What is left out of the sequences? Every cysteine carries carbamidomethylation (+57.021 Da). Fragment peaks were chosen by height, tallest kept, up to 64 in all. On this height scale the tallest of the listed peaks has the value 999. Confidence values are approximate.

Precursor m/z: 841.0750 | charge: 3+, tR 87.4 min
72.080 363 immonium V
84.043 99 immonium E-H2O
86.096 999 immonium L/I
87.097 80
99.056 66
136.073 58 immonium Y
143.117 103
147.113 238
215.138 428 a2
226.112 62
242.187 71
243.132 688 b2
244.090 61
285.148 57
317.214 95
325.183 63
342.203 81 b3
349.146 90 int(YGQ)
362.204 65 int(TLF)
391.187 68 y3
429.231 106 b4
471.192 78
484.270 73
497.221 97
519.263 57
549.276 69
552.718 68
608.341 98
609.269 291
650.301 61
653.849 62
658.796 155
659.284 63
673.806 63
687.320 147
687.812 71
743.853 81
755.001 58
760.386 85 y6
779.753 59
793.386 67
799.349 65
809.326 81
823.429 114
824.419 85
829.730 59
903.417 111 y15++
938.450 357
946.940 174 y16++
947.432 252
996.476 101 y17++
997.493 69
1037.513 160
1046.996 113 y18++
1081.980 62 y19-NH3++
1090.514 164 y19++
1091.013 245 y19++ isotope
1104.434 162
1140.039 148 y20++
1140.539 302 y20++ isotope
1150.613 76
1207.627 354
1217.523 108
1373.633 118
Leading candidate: LEVSTVSTLFVNNDYGQQLSER with a sodium ion in place of a proton (+21.982 Da) (unlocalised), uncertain
Measured neutral mass: 2520.203 Da

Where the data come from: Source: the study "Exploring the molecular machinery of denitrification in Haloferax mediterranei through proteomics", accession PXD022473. Organism of origin: Haloferax mediterranei ATCC 33500. Sample details: strain: R-4 (ATCC 33500); material: membrane fraction (detergent micelles); genotype: wild type; treatment: anaerobic with 50 mM nitrate (denitrifying); time: 6 days anaerobic incubation; medium: 20% salt water with 0.5% yeast extract; extract: Triton X-100 solubilised membrane proteins; method: reversed-phase peptide LC, positive ESI QTOF, Auto MS/MS. Digest: trypsin. MS2 fragmentation method: CID.